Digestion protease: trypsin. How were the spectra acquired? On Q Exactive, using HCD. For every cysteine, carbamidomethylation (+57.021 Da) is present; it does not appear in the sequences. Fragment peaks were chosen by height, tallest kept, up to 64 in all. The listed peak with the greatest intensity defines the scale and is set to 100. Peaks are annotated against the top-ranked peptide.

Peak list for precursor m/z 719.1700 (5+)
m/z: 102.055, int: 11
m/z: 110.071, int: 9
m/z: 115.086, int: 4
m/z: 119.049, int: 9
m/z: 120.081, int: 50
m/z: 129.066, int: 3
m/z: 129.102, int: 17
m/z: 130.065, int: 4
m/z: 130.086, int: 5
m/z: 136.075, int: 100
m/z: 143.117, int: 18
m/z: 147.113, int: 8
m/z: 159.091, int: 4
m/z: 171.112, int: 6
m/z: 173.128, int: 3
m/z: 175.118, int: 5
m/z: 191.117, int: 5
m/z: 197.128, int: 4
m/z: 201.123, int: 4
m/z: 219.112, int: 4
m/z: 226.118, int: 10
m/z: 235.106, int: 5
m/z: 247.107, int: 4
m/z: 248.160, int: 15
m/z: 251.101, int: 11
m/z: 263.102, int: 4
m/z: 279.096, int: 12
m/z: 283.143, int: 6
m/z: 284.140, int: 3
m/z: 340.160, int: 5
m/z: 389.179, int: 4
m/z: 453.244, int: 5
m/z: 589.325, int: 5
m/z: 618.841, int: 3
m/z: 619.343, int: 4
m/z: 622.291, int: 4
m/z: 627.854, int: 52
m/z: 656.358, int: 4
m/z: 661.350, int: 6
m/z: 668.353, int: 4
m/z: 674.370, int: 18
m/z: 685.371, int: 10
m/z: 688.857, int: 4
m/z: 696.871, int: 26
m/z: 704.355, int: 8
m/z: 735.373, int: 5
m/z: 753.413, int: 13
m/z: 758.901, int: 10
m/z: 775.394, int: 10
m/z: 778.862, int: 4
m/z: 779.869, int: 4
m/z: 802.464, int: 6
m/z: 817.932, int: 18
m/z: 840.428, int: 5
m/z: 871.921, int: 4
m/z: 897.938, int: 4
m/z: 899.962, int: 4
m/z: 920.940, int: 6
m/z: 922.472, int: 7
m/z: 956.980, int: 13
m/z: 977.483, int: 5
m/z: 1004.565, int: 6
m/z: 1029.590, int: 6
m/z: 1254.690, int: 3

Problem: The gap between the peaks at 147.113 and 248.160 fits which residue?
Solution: Gap of 101.047 observed, consistent with residue mass 101.048 for threonine (T).

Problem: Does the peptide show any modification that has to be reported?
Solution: No.

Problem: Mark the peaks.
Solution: 102.055 = imm(E) | 110.071 = imm(H) | 120.081 = imm(F) | 129.102 = y1-H2O | 130.086 = y1-NH3 | 136.075 = imm(Y) | 143.117 = a2 | 147.113 = y1 | 171.112 = b2 | 173.128 = int SL-CO | 201.123 = int SL | 226.118 = int PQ | 235.106 = int YA | 248.160 = y2 | 251.101 = int YD-CO | 263.102 = int FD | 279.096 = int YD | 340.160 = int PQN | 389.179 = int PGYA | 453.244 = int PQNL | 618.841 = y11-H2O++ | 619.343 = y11-NH3++ | 622.291 = b6 | 627.854 = y11++ | 656.358 = y6-H2O | 661.350 = b12++ | 674.370 = y6 | 685.371 = y12++ | 696.871 = b13++ | 735.373 = b7 | 753.413 = b14++ | 758.901 = y13++ | 802.464 = y7 | 817.932 = b15++ | 840.428 = y14++ | 897.938 = y15++ | 956.980 = b17++ | 1004.565 = b9 | 1029.590 = y9 | 1254.690 = y11

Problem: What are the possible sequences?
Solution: GLENAHILRPGYAIEYDYFDPQNLKPSLETK - 99%

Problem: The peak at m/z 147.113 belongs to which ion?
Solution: m/z 147.113 is y1: the last residue (K), charge 1+.

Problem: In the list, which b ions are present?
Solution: b2, b6, b7, b9, b12, b13, b14, b15 and b17.

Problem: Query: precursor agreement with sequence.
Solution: Theoretical m/z = 719.1682, thus error = +2.5 ppm.